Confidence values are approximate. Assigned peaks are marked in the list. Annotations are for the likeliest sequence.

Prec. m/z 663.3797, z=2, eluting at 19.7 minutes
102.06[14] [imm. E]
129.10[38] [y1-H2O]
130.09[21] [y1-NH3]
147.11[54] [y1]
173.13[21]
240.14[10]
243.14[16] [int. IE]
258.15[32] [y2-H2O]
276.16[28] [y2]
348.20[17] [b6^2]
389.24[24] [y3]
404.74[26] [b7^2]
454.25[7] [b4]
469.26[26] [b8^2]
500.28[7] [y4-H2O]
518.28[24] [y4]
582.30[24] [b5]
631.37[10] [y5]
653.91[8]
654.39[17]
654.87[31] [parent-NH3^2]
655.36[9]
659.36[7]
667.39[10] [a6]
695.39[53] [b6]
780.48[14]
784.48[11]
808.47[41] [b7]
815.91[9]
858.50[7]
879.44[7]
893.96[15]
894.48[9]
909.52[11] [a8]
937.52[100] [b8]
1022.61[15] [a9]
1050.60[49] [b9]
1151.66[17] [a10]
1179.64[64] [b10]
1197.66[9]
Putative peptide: RAPEQIIELEK
P(correct): 99%
Elemental formula: C58H100N16O19 | Monoisotopic mass: 1324.7351 Da | Precursor error: +7.4 ppm | Explained intensity: 83% | Bonds covered: 7 of 10 | Observed mass: 1324.745 Da

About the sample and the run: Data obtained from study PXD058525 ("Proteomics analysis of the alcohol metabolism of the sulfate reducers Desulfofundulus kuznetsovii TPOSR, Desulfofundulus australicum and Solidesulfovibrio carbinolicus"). Conditions of this sample: material: cells; genotype: wild type; treatment: electron donor: ethanol; dose: 20 mM; medium: sulfate basal medium with cobalt and vitamin B12; time: mid-exponential phase. Cleavage enzyme: trypsin. Run on Orbitrap Exploris 480, fragmented with HCD.